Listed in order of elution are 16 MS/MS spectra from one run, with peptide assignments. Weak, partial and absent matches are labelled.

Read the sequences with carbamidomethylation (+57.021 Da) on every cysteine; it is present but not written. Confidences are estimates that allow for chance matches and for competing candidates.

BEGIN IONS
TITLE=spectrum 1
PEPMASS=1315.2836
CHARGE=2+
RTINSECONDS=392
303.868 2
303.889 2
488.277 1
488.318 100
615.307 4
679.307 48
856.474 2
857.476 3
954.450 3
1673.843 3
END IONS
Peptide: unassigned
Observed mass: 2628.553 Da

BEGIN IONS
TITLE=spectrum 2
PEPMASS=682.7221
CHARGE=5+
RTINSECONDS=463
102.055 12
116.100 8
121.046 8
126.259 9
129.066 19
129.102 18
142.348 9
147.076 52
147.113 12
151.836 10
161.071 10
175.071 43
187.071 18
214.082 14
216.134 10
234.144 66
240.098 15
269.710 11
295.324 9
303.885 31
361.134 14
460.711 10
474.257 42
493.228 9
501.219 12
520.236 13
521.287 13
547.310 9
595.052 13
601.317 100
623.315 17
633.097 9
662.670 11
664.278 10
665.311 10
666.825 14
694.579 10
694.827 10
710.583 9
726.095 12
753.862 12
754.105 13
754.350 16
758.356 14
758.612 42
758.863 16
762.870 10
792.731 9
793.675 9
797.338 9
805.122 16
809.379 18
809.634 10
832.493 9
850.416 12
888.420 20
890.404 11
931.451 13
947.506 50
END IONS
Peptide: not identified
Observed mass: 3408.574 Da

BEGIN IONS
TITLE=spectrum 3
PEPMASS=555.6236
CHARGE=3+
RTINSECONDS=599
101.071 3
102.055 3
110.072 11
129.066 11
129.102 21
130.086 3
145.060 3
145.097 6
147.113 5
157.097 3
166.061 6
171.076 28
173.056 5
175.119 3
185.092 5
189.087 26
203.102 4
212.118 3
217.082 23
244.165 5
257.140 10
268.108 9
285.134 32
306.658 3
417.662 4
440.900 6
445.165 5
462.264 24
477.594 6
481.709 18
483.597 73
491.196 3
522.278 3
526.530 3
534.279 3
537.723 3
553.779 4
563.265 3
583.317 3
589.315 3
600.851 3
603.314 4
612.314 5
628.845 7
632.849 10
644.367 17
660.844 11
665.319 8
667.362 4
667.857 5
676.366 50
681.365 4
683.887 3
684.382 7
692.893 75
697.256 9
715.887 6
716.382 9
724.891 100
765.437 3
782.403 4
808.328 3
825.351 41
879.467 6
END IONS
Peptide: TDPSVRPM[Oxidation]HERVPK
Assignment confidence: 99%
Mods: oxidation on M8
Theoretical neutral mass: 1663.8464 Da
Observed mass: 1663.849 Da
Order not shown by the fragments: R6-M8, H9-V12
Matched peaks:
- 724.891: y12^2+
- 692.893: y12-CH4SO^2+
- 483.597: y12^3+
- 676.366: y11^2+
- 189.087: a2
- 217.082: b2
- 129.102: y1-H2O
- 644.367: y11-CH4SO^2+
- 110.072: immonium H
- 632.849: y10^2+
- 716.382: y12-NH3^2+
- 715.887: y12-H2O^2+
- 147.113: y1
- 244.165: y2
- 667.857: y11-NH3^2+
- 782.403: y13^2+
- 667.362: y11-H2O^2+
- 583.317: y9^2+
- 130.086: y1-NH3
- 600.851: y10-CH4SO^2+
- 522.278: internal-HERV
- 765.437: y6
- 102.055: immonium E

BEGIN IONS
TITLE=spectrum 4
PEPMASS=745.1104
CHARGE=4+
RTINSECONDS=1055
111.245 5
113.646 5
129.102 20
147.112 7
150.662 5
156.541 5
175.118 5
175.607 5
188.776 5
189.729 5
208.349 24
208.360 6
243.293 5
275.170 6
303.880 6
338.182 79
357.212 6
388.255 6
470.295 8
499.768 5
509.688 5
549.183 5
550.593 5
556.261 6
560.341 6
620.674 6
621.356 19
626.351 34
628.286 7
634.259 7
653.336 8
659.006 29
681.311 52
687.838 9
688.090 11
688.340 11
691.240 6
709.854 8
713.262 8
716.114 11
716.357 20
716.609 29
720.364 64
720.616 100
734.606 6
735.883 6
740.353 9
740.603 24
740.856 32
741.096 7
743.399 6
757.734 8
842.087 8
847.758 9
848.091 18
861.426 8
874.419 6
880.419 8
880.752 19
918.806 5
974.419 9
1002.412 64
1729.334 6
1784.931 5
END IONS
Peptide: no peptide assigned
Observed mass: 2976.412 Da

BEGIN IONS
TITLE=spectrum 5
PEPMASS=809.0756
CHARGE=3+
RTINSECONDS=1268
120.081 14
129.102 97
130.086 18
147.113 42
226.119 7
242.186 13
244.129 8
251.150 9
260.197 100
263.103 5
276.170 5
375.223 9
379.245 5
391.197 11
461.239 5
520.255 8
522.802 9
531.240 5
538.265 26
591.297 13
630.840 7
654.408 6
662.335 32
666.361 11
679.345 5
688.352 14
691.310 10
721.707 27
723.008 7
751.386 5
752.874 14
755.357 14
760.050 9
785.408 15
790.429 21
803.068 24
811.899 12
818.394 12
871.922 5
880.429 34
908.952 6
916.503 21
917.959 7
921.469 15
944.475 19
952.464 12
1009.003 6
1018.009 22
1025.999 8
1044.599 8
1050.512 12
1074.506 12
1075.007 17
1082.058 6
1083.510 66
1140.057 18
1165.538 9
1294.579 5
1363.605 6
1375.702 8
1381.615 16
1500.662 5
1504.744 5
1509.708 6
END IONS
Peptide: not identified
Observed mass: 2424.205 Da

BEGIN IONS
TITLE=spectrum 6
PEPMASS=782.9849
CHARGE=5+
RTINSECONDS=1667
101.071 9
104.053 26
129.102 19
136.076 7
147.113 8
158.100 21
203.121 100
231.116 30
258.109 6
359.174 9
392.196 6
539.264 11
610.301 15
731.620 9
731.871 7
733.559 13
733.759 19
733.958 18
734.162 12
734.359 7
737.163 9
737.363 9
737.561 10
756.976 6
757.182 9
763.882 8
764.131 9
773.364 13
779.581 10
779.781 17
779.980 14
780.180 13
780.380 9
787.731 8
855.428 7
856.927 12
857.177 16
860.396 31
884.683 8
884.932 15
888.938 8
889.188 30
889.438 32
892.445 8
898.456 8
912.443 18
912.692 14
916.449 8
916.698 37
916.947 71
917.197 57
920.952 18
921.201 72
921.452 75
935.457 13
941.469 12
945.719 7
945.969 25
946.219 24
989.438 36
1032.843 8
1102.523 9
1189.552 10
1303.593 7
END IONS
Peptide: unidentified
Observed mass: 3909.888 Da

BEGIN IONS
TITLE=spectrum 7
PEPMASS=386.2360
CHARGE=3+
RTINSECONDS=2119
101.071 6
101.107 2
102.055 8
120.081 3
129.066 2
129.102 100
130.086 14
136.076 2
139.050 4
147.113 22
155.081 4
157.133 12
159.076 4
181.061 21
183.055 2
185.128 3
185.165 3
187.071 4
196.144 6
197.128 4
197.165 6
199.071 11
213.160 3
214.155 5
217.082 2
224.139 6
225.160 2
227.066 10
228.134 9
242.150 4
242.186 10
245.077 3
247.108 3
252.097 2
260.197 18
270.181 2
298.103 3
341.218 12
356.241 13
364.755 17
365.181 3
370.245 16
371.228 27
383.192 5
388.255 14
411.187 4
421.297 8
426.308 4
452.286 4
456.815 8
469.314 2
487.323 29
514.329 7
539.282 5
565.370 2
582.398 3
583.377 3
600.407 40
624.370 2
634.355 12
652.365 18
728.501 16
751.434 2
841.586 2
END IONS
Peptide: EDALKLVQLK
Assignment confidence: 99%
Mods: none
Theoretical neutral mass: 1155.6863 Da
Observed mass: 1155.686 Da
Order not shown by the fragments: none
Matched peaks:
- 129.102: y1-H2O
- 600.407: y5
- 487.323: y4
- 371.228: y3-NH3
- 147.113: y1
- 652.365: b6-H2O
- 260.197: y2
- 364.755: y6^2+
- 728.501: y6
- 370.245: y3-H2O
- 130.086: y1-NH3
- 388.255: y3
- 356.241: y6-NH3^2+
- 157.133: internal-AL-CO
- 341.218: internal-LVQ
- 227.066: b2-H2O
- 242.186: y2-H2O
- 228.134: internal-VQ
- 421.297: y7^2+
- 102.055: a1
- 456.815: y8^2+
- 514.329: y9^2+
- 101.071: immonium Q
- 539.282: b5-H2O
- 214.155: internal-QL-CO
- 411.187: b4-H2O
- 159.076: internal-DA-CO
- 187.071: internal-DA
- 242.150: internal-QL
- 426.308: internal-ALKL
- 298.103: b3-H2O
- 185.165: internal-LV-CO
- 583.377: y5-NH3
- 185.128: internal-AL
- 245.077: b2
- 213.160: internal-LV
- 217.082: a2
- 101.107: immonium K
- 841.586: y7
- 751.434: b7-H2O
- 469.314: y4-H2O

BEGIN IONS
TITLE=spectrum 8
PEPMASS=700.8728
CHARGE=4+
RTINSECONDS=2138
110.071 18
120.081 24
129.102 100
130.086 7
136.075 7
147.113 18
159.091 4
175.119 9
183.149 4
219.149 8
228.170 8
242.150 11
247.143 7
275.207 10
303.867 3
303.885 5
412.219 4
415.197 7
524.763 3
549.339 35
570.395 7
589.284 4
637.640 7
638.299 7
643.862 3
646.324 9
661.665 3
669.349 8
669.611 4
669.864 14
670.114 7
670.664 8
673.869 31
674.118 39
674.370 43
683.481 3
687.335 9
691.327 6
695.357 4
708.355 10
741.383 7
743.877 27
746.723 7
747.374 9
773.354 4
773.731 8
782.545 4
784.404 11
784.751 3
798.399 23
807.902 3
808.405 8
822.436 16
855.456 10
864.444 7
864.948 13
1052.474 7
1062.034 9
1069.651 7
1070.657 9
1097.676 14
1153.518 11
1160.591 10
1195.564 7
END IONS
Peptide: unknown
Observed mass: 2799.462 Da

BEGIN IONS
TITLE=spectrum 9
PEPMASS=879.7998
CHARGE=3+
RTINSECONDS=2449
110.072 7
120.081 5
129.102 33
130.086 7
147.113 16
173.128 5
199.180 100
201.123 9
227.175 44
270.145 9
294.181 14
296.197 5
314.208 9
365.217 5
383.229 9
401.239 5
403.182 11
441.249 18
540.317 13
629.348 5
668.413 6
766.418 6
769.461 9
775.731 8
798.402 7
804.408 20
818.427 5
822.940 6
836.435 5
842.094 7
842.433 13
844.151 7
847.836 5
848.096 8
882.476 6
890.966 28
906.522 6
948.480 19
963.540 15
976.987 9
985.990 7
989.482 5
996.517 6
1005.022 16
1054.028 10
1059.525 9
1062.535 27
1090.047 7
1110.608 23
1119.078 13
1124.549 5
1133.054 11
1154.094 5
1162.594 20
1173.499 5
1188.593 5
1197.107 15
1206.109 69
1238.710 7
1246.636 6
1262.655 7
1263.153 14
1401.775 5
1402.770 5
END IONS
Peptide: LLSSLDIDHNQYKFGHTKVFFK
Assignment confidence: 99%
Mods: none
Theoretical neutral mass: 2636.3751 Da
Observed mass: 2636.378 Da
Order not shown by the fragments: H9-Q11
Matched peaks:
- 199.180: a2
- 1206.109: y20^2+
- 227.175: b2
- 129.102: y1-H2O
- 890.966: y14^2+
- 1062.535: y17^2+
- 1110.608: y9
- 804.408: y20^3+
- 1162.594: y19^2+
- 948.480: y15^2+
- 441.249: y3
- 147.113: y1
- 1005.022: y16^2+
- 1197.107: y20-H2O^2+
- 963.540: y8
- 294.181: y2
- 1263.153: y21^2+ iso1
- 1119.078: y18^2+
- 540.317: y4
- 403.182: internal-SSLD
- 1054.028: y17-NH3^2+
- 314.208: b3
- 383.229: b4-H2O
- 769.461: y6
- 201.123: internal-LS
- 976.987: b17-NH3^2+
- 110.072: immonium H
- 1238.710: y10
- 1262.655: y21^2+
- 130.086: y1-NH3
- 996.517: y16-NH3^2+
- 668.413: y5
- 906.522: y7
- 173.128: internal-LS-CO
- 1402.770: y11 iso1
- 296.197: b3-H2O
- 401.239: b4
- 629.348: b6
- 1401.775: y11
- 120.081: immonium F

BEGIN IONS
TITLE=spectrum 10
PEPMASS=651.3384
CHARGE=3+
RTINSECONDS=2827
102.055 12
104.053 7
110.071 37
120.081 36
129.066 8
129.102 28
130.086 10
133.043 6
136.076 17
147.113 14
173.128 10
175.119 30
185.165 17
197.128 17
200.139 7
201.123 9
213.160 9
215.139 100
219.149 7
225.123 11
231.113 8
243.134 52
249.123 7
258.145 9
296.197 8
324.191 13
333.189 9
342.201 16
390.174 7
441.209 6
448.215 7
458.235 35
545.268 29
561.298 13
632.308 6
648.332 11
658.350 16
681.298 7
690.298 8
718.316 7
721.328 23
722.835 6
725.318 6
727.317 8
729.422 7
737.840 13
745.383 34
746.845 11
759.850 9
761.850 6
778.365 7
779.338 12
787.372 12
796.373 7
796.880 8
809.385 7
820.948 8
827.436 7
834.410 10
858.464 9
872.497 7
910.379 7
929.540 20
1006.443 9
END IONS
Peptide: M[Oxidation]KGELGM[Oxidation]MLSLQNVIQK
Assignment confidence: 70%
Observed mass: 1950.993 Da
Matched peaks:
- 129.102: y1-H2O
- 929.540: y8
- 147.113: y1
- 779.338: b7
- 102.055: immonium E
- 130.086: y1-NH3
- 258.145: y2-NH3
- 1006.443: b9-NH3
- 729.422: y6
- 390.174: b7^2+
- 104.053: immonium M
- 910.379: b8
- 632.308: b6

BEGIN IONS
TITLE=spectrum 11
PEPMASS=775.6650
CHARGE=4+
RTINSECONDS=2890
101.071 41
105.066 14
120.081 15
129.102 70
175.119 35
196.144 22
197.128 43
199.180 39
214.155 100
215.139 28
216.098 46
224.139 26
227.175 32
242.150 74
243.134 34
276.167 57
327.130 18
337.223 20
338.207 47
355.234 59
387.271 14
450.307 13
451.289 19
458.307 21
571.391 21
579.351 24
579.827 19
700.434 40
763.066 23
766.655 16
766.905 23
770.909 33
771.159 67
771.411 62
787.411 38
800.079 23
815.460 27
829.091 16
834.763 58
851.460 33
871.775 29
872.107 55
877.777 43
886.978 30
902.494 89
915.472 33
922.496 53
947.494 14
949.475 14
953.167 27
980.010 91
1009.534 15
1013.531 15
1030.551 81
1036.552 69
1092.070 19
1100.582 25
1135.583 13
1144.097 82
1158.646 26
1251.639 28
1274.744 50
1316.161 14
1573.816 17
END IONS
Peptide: no confident match
Observed mass: 3098.631 Da

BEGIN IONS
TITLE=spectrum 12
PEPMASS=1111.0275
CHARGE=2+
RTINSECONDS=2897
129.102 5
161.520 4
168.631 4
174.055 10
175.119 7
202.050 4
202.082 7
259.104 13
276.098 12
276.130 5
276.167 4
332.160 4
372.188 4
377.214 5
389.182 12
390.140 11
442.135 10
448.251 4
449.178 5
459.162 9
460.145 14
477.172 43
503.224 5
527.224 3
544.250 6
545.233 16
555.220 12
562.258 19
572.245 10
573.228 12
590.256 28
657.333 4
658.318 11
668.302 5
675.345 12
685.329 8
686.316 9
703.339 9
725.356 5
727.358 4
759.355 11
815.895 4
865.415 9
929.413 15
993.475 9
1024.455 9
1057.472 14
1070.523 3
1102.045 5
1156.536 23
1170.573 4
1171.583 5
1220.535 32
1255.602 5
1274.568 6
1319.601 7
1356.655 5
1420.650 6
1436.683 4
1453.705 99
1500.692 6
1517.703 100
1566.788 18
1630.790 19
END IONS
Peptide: no confident match
Observed mass: 2220.040 Da

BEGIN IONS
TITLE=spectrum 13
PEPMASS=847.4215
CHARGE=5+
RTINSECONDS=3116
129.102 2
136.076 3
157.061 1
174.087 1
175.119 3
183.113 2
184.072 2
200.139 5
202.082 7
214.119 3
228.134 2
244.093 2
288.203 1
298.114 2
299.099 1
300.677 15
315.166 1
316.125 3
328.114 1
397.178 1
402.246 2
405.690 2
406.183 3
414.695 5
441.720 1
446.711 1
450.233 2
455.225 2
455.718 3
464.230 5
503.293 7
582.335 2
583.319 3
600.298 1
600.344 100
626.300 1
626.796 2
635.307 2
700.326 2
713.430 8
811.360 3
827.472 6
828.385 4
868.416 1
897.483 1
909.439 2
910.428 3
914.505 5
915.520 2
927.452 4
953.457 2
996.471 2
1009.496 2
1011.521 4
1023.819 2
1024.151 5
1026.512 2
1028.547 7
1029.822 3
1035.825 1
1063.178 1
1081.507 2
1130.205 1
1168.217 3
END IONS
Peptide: unidentified
Observed mass: 4232.071 Da

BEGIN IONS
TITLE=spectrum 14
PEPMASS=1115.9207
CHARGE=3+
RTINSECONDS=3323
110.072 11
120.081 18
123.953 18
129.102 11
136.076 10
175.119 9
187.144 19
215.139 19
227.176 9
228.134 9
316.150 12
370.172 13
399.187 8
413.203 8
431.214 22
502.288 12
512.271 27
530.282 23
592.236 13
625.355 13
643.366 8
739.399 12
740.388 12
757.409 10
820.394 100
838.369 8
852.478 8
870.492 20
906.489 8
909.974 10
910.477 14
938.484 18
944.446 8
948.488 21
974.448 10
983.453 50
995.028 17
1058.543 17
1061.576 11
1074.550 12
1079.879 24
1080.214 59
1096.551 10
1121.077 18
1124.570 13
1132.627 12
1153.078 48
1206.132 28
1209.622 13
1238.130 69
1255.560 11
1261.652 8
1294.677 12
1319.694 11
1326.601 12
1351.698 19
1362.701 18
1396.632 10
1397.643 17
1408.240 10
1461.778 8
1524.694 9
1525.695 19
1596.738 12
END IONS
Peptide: no peptide assigned
Observed mass: 3344.740 Da

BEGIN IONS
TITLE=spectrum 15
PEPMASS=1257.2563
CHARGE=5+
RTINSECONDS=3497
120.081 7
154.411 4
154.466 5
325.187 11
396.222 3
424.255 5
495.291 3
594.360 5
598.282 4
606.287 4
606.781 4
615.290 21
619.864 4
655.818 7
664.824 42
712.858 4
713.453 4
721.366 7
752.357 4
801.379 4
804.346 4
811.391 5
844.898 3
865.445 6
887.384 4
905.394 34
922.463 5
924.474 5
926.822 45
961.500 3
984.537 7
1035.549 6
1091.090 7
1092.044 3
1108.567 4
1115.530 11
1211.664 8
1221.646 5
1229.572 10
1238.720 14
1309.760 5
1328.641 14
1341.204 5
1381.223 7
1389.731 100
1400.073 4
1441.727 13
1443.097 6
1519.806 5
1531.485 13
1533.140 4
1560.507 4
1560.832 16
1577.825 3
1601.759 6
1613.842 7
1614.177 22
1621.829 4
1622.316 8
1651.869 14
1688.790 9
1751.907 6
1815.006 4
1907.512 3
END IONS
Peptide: no peptide assigned
Observed mass: 6281.245 Da

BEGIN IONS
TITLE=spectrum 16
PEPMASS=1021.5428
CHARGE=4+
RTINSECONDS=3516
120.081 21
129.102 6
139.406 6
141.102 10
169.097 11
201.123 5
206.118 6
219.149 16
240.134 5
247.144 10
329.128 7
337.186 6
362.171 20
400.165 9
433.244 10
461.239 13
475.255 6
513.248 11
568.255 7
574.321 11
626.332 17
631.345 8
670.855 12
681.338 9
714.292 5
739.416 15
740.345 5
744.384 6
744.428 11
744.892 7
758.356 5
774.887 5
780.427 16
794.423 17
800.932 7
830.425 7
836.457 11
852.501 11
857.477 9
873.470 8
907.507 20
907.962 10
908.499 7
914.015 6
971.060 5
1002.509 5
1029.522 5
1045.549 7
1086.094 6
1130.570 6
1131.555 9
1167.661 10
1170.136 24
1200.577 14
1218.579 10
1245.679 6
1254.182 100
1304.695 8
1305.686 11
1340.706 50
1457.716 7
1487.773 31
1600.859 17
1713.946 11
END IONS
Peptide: none found
Observed mass: 4082.142 Da

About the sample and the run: Organism of origin: Homo sapiens. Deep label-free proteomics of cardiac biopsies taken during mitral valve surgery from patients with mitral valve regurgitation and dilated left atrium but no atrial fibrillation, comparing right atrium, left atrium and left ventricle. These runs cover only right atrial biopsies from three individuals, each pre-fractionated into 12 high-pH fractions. The sample: material: right atrium biopsy; clinical group: mitral valve regurgitation; fraction: 6. Proteolysis was carried out with trypsin. The measurements used Q Exactive as the mass spectrometer and HCD for fragmentation.